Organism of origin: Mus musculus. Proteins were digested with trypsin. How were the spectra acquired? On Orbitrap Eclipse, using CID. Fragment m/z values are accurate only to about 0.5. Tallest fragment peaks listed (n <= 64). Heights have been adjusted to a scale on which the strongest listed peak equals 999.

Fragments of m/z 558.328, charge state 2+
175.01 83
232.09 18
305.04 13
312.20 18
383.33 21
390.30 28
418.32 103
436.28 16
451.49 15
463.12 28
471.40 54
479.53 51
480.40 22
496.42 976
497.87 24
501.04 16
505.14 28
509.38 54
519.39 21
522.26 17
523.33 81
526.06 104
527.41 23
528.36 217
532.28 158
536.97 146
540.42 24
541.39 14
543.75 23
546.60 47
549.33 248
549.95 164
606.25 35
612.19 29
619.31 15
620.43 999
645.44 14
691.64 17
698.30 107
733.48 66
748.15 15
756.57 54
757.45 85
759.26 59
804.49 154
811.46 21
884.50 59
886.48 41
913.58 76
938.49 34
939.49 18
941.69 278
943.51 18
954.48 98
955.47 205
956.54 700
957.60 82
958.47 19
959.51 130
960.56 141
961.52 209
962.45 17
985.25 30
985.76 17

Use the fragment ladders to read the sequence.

The precursor ion (m/z 558.328, charge 2+) has a neutral mass of 1114.641 Da.

y series | from C-terminus | start H2O + H+ (19.018):
y1 175.01: +155.99 = R
y3 383.33: +208.32 = a gap, perhaps A + H
y4 496.42: +113.09 = L/I
y6 698.30: +201.88 = a gap, perhaps A + M, or D + S, or T + T
Remainder from the last y ion to MH+: 417.35 = L/I with the terminal +304.21

The b-ion series, read from the N-terminus, with a start of 1.007 (one proton):
b1 418.32: +417.31 = L/I with the terminal +304.21
b3 620.43: +202.11 = a gap, perhaps A + M, or D + S, or T + T
b4 733.48: +113.05 = L/I
b5 804.49: +71.01 = A
b6 941.69: +137.20 = H
Step from the final b ion to the whole peptide (MH+ - H2O): 155.95 = R

That gives [+304.2071]-L<gap 202.11>LAHR; these steps do not settle the rest. I and L are not distinguished.

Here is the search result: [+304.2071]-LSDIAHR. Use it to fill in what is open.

Gap 202.11 -> SD (202.059)
Calculated mass 1114.642 Da; observed 1114.641 Da.

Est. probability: 99%
Assignments: y1 +R 175.01 | y3 +AH 383.33 | y4 +I 496.42 | y6 +SD 698.30 | b1 +[+304.2071]-L 418.32 | b3 +SD 620.43 | b4 +I 733.48 | b5 +A 804.49 | b6 +H 941.69 | a1 390.30 | a6 913.58 | parent-H2O(2+) 549.33